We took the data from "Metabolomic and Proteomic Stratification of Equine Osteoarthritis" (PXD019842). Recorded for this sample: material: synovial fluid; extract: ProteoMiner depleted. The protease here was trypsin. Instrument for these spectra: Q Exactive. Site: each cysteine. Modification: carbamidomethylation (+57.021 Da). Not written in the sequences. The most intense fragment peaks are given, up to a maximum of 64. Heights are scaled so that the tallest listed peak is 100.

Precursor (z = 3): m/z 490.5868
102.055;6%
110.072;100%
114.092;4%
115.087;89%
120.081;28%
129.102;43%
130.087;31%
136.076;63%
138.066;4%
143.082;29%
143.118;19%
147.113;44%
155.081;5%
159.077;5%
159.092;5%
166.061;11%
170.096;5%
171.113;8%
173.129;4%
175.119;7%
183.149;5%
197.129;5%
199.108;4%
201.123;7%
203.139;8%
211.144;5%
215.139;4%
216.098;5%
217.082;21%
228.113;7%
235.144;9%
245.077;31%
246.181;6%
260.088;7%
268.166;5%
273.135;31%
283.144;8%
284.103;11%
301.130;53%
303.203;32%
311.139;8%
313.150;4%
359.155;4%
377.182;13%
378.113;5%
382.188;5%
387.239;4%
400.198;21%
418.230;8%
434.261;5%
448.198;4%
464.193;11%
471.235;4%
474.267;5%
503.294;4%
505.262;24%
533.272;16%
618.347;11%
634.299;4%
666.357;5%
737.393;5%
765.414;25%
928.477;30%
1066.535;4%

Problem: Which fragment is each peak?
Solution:
| m/z | ion |
|---|---|
| 110.072 | imm H |
| 115.087 | a_2 |
| 120.081 | imm F |
| 129.102 | y_1-H2O |
| 130.087 | y_1-NH3 |
| 136.076 | imm Y |
| 143.082 | b_2 |
| 143.118 | internal AV-CO |
| 147.113 | y_1 |
| 171.113 | internal AV |
| 173.129 | internal IS-CO |
| 201.123 | internal IS |
| 246.181 | y_2 |
| 260.088 | internal SDG |
| 273.135 | internal YH-CO |
| 283.144 | internal YF-CO |
| 301.130 | internal YH |
| 303.203 | y_3 |
| 311.139 | internal YF |
| 359.155 | internal SDGV |
| 400.198 | internal VYH |
| 418.230 | y_4 |
| 448.198 | internal HYF |
| 464.193 | internal YHY |
| 471.235 | internal AVYH |
| 505.262 | y_5 |
| 533.272 | y_9++ |
| 618.347 | y_6 |
| 765.414 | y_7 |
| 928.477 | y_8 |

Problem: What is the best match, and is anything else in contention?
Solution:
* AAVYHYFISDGVK: 0.99